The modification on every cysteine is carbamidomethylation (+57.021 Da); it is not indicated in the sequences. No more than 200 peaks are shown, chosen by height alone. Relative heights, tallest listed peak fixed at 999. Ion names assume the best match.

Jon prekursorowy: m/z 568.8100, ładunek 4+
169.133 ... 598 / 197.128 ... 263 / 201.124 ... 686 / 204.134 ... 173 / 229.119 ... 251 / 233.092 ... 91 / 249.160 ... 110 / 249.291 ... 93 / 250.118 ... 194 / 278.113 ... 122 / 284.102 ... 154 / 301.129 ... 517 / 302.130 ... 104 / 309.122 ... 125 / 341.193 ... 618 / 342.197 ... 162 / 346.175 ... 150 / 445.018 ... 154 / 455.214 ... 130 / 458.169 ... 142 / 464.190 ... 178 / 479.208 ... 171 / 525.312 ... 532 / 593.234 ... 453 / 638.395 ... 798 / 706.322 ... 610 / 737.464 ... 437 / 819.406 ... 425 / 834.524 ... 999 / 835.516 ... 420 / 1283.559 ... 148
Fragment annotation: 204.13 -> y(2), 341.19 -> y(3), 525.31 -> y(5), 638.40 -> y(6), 737.46 -> y(7), 834.52 -> y(8), 301.13 -> b(2), 464.19 -> b(3), 593.23 -> b(4), 706.32 -> b(5), 819.41 -> b(6), 169.13 -> internal PV-CO, 197.13 -> internal PV, 201.12 -> internal ID-CO, 229.12 -> internal ID, 250.12 -> internal NY-CO, 278.11 -> internal NY, 302.13 -> b(2) isotope, 342.20 -> y(3) isotope
Peptide candidates: {"YHYELLNYIDLPVLAIHGK via the M+1 peak": "90%"}
PTMs: none | Molecular formula: C109H163N25O28 | Monoisotopic mass: 2270.2099 Da | Bond coverage: 11 of 18 | Species: Homo sapiens | Neutral mass: 2271.211 Da (M+1 peak) | Residues the ladder does not order: Y1-H2, N7-L11, A15-I16, G18-K19

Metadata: The sample comes from Homo sapiens. Enzyme used for proteolysis: trypsin. Ion dissociation was performed by HCD.